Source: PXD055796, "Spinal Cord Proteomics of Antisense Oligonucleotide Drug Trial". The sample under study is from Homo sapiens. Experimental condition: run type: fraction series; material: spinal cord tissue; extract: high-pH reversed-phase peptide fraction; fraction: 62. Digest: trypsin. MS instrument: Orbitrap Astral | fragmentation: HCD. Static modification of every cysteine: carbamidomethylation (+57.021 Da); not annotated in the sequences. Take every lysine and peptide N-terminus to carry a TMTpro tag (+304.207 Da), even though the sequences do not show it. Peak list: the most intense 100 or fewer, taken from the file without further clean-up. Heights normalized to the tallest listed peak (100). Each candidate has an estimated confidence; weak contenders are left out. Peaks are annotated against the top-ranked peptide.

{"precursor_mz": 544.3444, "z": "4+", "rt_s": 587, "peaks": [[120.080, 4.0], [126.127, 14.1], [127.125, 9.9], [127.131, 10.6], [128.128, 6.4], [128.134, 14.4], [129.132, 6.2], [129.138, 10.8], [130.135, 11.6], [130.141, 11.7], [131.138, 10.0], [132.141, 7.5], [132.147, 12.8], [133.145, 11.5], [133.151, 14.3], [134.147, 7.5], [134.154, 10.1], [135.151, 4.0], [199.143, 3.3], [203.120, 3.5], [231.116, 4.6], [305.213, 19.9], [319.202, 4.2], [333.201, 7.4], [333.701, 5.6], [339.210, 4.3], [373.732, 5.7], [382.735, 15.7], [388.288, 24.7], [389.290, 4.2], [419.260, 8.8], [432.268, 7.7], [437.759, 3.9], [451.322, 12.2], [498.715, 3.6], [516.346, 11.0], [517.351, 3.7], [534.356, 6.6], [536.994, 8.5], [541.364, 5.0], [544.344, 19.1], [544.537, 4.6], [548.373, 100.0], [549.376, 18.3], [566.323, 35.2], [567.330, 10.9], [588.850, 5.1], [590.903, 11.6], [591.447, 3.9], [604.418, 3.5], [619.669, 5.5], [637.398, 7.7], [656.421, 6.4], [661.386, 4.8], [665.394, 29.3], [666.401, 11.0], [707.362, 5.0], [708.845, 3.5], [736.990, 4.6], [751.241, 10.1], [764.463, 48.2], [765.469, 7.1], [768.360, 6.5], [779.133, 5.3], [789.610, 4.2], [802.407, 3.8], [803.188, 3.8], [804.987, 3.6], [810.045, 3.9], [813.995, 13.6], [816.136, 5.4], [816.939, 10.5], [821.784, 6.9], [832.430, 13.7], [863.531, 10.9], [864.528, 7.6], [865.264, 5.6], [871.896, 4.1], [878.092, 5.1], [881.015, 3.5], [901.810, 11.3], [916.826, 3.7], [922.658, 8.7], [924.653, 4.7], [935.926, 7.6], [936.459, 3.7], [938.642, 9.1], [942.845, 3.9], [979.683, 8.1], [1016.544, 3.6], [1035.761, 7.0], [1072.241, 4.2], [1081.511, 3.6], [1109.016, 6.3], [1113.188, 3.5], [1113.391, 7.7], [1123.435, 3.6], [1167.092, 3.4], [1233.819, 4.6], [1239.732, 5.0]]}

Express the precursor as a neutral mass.
Taking the proton mass 1.00728 off the m/z and then multiplying by 4 gives 2173.348 Da.

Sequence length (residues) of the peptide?
Its length is 11 residues.

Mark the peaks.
{"451.32": "y1 +K", "548.37": "y2 +P", "541.36": "y4 2+ +TK", "590.90": "y5 2+ +V", "656.42": "y6 2+ +M", "419.26": "b1 +N", "566.32": "b2 +F", "665.39": "b3 +V", "764.46": "b4 +V", "863.53": "b5 +V", "814.00": "b9 2+", "804.99": "b9-H2O 2+", "637.40": "a3", "544.34": "parent 4+", "199.14": "internal-VV", "203.12": "internal-VM-CO", "231.12": "internal-VM", "516.35": "internal-TK-H2O", "534.36": "internal-TK", "120.08": "imm. F", "305.21": "whole tag", "126.13": "tag reporter", "127.13": "tag reporter", "127.13": "tag reporter", "128.13": "tag reporter", "128.13": "tag reporter", "129.13": "tag reporter", "129.14": "tag reporter", "130.14": "tag reporter", "130.14": "tag reporter", "131.14": "tag reporter", "132.14": "tag reporter", "132.15": "tag reporter", "133.15": "tag reporter", "133.15": "tag reporter", "134.15": "tag reporter", "134.15": "tag reporter", "135.15": "tag reporter", "517.35": "internal-TK-H2O 13C", "549.38": "y2 13C", "567.33": "b2 13C", "666.40": "b3 13C", "765.47": "b4 13C", "864.53": "b5 13C"}

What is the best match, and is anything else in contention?
NFVVVMVTKPK
Estimated confidence: almost certain, 99%

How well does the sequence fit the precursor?
Against the calculated m/z of 544.3442, the error is +0.3 ppm.

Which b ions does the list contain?
b1, b2, b3, b4, b5 and b9.

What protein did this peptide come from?
UV excision repair protein RAD23 homolog B (RAD23B, P54727), residues 68 to 78.

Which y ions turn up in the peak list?
y1, y2, y4, y5 and y6.